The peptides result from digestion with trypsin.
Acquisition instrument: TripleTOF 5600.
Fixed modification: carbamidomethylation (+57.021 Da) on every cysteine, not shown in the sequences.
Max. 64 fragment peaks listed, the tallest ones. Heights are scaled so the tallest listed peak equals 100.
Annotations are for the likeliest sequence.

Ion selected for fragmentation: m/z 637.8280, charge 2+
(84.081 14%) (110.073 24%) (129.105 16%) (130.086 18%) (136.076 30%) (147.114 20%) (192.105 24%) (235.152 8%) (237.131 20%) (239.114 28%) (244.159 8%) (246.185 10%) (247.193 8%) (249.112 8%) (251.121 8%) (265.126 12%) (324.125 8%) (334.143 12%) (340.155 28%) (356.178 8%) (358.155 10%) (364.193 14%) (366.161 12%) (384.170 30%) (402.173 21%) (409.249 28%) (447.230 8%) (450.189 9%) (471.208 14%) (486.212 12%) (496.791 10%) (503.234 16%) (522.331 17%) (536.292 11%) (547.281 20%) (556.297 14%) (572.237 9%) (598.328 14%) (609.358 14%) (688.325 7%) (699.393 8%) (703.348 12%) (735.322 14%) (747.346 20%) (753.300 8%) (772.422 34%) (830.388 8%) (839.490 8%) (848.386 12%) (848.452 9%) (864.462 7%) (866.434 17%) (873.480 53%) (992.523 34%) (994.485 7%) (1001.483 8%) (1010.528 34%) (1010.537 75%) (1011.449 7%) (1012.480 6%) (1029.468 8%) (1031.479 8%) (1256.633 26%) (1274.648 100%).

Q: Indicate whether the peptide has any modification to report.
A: No, none to report.

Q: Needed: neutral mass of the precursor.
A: (m/z − 1.00728) × 2 = 1273.641 Da.

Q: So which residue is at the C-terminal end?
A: K = lysine.

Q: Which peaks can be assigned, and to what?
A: 147.114 -> y1, 246.185 -> y2, 409.249 -> y3, 522.331 -> y4, 609.358 -> y5, 772.422 -> y6, 873.480 -> y7, 1010.528 -> y8, 556.297 -> y9++, 402.173 -> b3, 503.234 -> b4, 1029.468 -> b8, 129.105 -> y1-H2O, 130.086 -> y1-NH3, 992.523 -> y8-H2O, 547.281 -> y9-H2O++, 384.170 -> b3-H2O, 735.322 -> b6-H2O, 848.386 -> b7-H2O, 1011.449 -> b8-H2O, 1001.483 -> a8, 1274.648 -> prec, 239.114 -> int TH, 84.081 -> imm(K-NH3), 110.073 -> imm(H), 136.076 -> imm(Y)

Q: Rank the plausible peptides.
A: YTHTYSLYVK (0.99)

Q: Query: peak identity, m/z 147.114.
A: The ion y1 accounts for m/z 147.114: the last residue (K), charge 1+.

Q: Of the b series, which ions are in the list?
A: b3, b4 and b8.

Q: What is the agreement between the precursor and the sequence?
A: Theoretical m/z 637.8244; mass error +5.6 ppm.

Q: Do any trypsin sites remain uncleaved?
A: None present.